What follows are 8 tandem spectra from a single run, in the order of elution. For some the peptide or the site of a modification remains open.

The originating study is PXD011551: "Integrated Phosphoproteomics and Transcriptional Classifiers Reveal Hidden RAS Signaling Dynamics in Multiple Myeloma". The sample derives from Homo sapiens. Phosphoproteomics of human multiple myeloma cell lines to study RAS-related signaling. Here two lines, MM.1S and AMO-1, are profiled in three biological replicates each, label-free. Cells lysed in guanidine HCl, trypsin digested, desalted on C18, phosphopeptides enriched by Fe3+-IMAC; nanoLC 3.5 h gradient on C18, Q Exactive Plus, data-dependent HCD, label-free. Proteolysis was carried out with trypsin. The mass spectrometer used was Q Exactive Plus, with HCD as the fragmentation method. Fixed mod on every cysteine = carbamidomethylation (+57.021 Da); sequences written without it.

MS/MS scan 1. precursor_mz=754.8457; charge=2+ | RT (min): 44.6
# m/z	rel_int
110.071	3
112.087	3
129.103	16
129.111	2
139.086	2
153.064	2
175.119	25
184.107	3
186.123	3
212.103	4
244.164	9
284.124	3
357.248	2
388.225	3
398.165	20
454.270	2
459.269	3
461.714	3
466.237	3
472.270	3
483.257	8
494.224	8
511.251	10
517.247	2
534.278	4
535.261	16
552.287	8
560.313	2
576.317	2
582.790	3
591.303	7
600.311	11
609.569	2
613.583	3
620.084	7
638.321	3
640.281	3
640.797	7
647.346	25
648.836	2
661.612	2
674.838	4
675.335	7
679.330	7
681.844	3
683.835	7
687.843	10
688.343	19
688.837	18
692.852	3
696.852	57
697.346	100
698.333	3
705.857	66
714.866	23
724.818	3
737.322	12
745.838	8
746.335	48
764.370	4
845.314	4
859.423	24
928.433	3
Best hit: QTPRS(ph)PDSTANVR
Estimated probability: 98%
Next best: n/a
Labelled peaks: Imm-R-NH3 (112.087) | y(1) (175.119) | b(2)-H2O (212.103) | y(3) (388.225) | y(4) (459.269) | b(4)-NH3 (466.237) | b(5)-H3PO4 (552.287) | y(5) (560.313) | y(11)-H3PO4++ (591.303) | y(11)++ (640.281) | y(6) (647.346) | precursor-H3PO4++ (705.857) | precursor-H2O++ (745.838) | precursor-NH3++ (746.335) | b(7)-H3PO4 (764.370) | b(7)-NH3 (845.314) | y(8) (859.423) | y(9)-H3PO4 (928.433)

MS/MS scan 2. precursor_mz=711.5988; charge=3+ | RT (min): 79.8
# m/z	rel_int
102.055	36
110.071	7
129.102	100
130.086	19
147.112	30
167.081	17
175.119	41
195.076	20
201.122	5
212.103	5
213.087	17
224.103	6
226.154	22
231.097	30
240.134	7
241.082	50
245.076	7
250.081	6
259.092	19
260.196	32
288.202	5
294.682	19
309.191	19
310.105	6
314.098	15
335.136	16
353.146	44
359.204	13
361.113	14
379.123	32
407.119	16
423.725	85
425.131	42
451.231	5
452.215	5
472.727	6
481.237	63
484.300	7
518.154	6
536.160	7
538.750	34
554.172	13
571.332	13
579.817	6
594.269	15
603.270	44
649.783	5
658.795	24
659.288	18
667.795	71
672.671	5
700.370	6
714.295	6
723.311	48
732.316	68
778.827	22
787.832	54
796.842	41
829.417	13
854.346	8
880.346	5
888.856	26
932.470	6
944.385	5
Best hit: EES(ph)DEEEEDDEESGRLR
Estimated probability: 99%
Next best: n/a
Labelled peaks: a(1) (102.055) | y(1) (175.119) | a(2) (231.097) | b(2)-H2O (241.082) | int DE (245.076) | b(2) (259.092) | y(2) (288.202) | y(5)++ (294.682) | y(6)++ (359.204) | y(7)++ (423.725) | y(8)-NH3++ (472.727) | y(8)++ (481.237) | y(4)-NH3 (484.300) | y(9)++ (538.750) | y(5)-NH3 (571.332) | y(10)-H2O++ (594.269) | y(10)++ (603.270) | y(11)-H2O++ (658.795) | y(11)-NH3++ (659.288) | y(11)++ (667.795) | y(6)-NH3 (700.370) | y(12)-H2O++ (723.311) | y(12)++ (732.316) | y(13)-H2O++ (787.832) | y(13)++ (796.842) | y(7)-NH3 (829.417) | y(14)++ (854.346) | y(15)-H3PO4++ (888.856)

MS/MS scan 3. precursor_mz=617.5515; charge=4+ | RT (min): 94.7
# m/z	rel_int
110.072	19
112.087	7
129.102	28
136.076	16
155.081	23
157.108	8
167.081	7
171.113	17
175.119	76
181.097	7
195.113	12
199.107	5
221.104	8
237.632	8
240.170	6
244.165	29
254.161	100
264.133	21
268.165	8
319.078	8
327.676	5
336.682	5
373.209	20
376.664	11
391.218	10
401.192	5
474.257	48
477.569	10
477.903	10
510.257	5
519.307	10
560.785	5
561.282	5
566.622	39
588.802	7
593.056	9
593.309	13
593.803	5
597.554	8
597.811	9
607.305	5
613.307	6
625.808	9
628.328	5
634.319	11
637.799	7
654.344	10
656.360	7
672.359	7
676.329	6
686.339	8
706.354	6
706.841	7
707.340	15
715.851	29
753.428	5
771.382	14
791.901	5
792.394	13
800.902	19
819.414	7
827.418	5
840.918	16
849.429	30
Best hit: RPHT(ph)PTPGIYMGRPTYGSSRR
Estimated probability: 80%
Next best: RPHTPT(ph)PGIYMGRPTYGSSRR 5%
Labelled peaks for the first candidate: Imm-H (110.072) | Imm-R-NH3 (112.087) | Imm-Y (136.076) | int PG (155.081) | y(1)-H2O (157.108) | int GI (171.113) | y(1) (175.119) | int PT-H2O (181.097) | int PT (199.107) | b(4)-H3PO4++ (237.632) | b(2) (254.161) | int PGI (268.165) | int HT(ph) (319.078) | b(6)-H3PO4++ (336.682) | b(3)-H2O (373.209) | b(6)-H2O++ (376.664) | b(3) (391.218) | b(4)-H3PO4 (474.257) | y(12)+++ (477.569) | y(12)+++ iso1 (477.903) | y(15)+++ (566.622) | precursor-H3PO4++++ (593.056) | precursor-H3PO4++++ iso1 (593.309) | y(11)-NH3++ (625.808) | y(11)++ (634.319) | b(6)-H3PO4 (672.359) | y(12)-H2O++ (706.841) | y(12)-NH3++ (707.340) | y(12)++ (715.851) | y(14)-H2O++ (791.901) | y(14)-NH3++ (792.394) | y(14)++ (800.902) | y(15)-NH3++ (840.918) | y(15)++ (849.429)

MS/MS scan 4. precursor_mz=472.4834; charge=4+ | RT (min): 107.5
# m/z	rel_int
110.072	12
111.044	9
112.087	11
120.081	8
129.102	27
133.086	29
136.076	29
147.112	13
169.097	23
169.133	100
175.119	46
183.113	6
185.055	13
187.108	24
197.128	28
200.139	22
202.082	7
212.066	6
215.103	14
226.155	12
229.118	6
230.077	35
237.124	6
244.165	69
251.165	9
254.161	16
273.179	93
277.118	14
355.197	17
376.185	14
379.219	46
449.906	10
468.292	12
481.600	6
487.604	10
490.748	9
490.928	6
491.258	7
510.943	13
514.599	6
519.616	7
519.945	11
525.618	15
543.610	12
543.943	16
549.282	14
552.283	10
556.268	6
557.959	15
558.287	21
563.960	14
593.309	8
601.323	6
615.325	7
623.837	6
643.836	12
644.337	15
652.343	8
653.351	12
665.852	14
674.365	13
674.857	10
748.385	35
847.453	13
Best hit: VDNLTYRTS(ph)PDTLRR
Estimated probability: 80%
Next best: VDNLTYRT(ph)SPDTLRR 10%
Labelled peaks for the first candidate: Imm-R-NH3 (112.087) | Imm-Y (136.076) | y(1) (175.119) | a(2) (187.108) | b(2) (215.103) | y(4)++ (273.179) | y(6)++ (379.219) | y(10)-H3PO4++ (623.837) | y(11)-H3PO4++ (674.365)

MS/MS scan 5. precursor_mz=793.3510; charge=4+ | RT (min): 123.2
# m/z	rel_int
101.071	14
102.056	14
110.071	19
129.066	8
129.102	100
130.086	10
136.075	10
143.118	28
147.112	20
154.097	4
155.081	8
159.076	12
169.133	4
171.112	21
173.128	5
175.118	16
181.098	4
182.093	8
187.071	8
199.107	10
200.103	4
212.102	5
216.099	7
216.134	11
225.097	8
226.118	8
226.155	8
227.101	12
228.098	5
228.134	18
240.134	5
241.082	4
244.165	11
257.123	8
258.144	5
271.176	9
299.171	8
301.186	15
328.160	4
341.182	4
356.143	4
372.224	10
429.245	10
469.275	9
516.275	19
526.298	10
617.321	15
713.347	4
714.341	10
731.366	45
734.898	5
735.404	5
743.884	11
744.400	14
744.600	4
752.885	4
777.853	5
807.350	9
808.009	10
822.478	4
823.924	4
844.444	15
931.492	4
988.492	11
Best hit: AVGAQAS(ph)VGSRSEGEGEAASADDGSLNTSGAGPK
Estimated probability: 45%
Next best: AVGAQASVGS(ph)RSEGEGEAASADDGSLNTSGAGPK 20%; AVGAQASVGSRS(ph)EGEGEAASADDGSLNTSGAGPK 15%; AVGAQASVGSRSEGEGEAAS(ph)ADDGSLNTSGAGPK 5%
Labelled peaks for the first candidate: Imm-Q (101.071) | Imm-E (102.056) | y(1)-H2O (129.102) | y(1)-NH3 (130.086) | a(2) (143.118) | y(1) (147.112) | b(2) (171.112) | int SGA (216.099) | int AGP (226.118) | y(2)-H2O (226.155) | b(3) (228.134) | int GSL-H2O (240.134) | y(2) (244.165) | int GAQ (257.123) | int GSL (258.144) | a(4) (271.176) | b(4) (299.171) | y(3) (301.186) | int GAQA (328.160) | y(4) (372.224) | y(5) (429.245) | y(6) (516.275) | y(7) (617.321) | y(8)-NH3 (714.341) | y(8) (731.366) | b(17)-H3PO4++ (777.853) | y(9) (844.444)

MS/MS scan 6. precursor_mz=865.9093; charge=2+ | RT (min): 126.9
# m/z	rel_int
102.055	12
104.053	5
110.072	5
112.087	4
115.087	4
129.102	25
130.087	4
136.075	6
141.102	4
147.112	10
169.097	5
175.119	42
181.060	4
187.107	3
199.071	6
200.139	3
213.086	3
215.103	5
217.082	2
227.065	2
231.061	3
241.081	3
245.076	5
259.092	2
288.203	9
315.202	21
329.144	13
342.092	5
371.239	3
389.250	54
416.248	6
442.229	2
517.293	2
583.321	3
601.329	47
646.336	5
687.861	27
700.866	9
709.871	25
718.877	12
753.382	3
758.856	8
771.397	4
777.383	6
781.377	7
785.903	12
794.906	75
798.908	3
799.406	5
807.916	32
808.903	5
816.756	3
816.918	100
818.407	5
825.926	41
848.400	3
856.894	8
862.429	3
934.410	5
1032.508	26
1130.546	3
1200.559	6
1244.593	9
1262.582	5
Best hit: VDNLTYRTS(ph)PDTLR
Estimated probability: 95%
Next best: n/a
Labelled peaks: Imm-R-NH3 (112.087) | Imm-Y (136.075) | y(1) (175.119) | a(2) (187.107) | int DT-H2O (199.071) | int PD (213.086) | b(2) (215.103) | int DT (217.082) | y(2) (288.203) | b(3) (329.144) | y(3)-H2O (371.239) | y(3) (389.250) | b(4) (442.229) | y(5)-H2O (583.321) | y(5) (601.329) | y(12)-H3PO4++ (709.871) | y(12)++ (758.856) | y(7)-H3PO4 (771.397) | precursor-H3PO4++ (816.918) | b(9)-H3PO4 (1032.508) | b(11)-H3PO4 (1244.593)

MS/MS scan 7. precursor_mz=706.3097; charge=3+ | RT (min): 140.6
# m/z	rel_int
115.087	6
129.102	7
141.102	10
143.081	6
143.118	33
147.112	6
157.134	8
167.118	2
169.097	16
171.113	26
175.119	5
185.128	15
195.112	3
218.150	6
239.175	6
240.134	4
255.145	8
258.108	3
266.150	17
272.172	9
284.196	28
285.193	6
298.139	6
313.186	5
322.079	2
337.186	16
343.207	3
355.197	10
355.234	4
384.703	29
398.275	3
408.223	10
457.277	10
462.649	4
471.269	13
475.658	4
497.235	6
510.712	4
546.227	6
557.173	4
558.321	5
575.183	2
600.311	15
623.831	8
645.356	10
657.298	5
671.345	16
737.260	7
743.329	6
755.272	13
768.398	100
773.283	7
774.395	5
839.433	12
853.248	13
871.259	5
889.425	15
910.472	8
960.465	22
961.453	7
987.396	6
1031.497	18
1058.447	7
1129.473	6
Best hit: GPS(ph)PSS(ph)PTPPAAAAPAEQAPR
Estimated probability: 60%
Next best: GPS(ph)PS(ph)SPTPPAAAAPAEQAPR 15%; GPSPS(ph)S(ph)PTPPAAAAPAEQAPR 15%; GPS(ph)PSSPT(ph)PPAAAAPAEQAPR 5%
Labelled peaks for the first candidate: y(1) (175.119) | int PAA (240.134) | y(2)-NH3 (255.145) | int PPA (266.150) | y(2) (272.172) | int PAE (298.139) | b(3) (322.079) | int PPAA (337.186) | y(3) (343.207) | y(7)++ (384.703) | int PPAAA (408.223) | y(4) (471.269) | int PAEQA (497.235) | b(6)-H3PO4 (575.183) | y(5) (600.311) | y(13)++ (623.831) | y(6) (671.345) | y(7) (768.398) | b(8)-H3PO4 (773.283) | y(8) (839.433) | b(8)-H2O (853.248) | b(8) (871.259) | y(18)-H2O++ (889.425) | y(9) (910.472)

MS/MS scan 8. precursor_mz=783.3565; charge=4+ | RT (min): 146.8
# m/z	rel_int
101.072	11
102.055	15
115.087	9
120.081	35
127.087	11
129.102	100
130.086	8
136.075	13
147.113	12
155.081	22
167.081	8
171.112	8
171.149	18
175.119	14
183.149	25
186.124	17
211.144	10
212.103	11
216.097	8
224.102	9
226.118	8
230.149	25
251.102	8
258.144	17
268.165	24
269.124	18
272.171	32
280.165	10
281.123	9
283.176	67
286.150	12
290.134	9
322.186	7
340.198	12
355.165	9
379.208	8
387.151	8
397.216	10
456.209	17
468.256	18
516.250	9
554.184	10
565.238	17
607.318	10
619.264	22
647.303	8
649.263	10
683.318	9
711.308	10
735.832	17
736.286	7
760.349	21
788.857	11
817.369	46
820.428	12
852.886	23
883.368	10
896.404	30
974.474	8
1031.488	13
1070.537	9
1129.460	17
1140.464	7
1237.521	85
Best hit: RES(ph)LTSFGNGPLSAGGPGKPGGGGGGSGSSSMSR
Estimated probability: 85%
Next best: n/a
Labelled peaks: Imm-E (102.055) | Imm-F (120.081) | int GP-CO (127.087) | int GP (155.081) | y(1) (175.119) | int PL-CO (183.149) | int GK (186.124) | int PL (211.144) | int GGP (212.103) | int SAG (216.097) | int GPL (268.165) | b(2)-NH3 (269.124) | int PGK (283.176) | b(2) (286.150) | int GPGK (340.198) | b(4)-H3PO4 (468.256) | b(10)-H3PO4++ (516.250) | b(10)++ (565.238) | y(15)++ (619.264) | b(5)-H2O (649.263) | y(16)++ (683.318) | y(7) (711.308) | y(18)++ (760.349) | y(19)++ (788.857) | y(20)++ (817.369) | y(21)++ (852.886) | b(7)-H2O (883.368) | y(22)++ (896.404) | b(9)-H3PO4 (974.474) | b(10)-H3PO4 (1031.488) | b(10) (1129.460) | y(14) (1140.464) | y(15) (1237.521)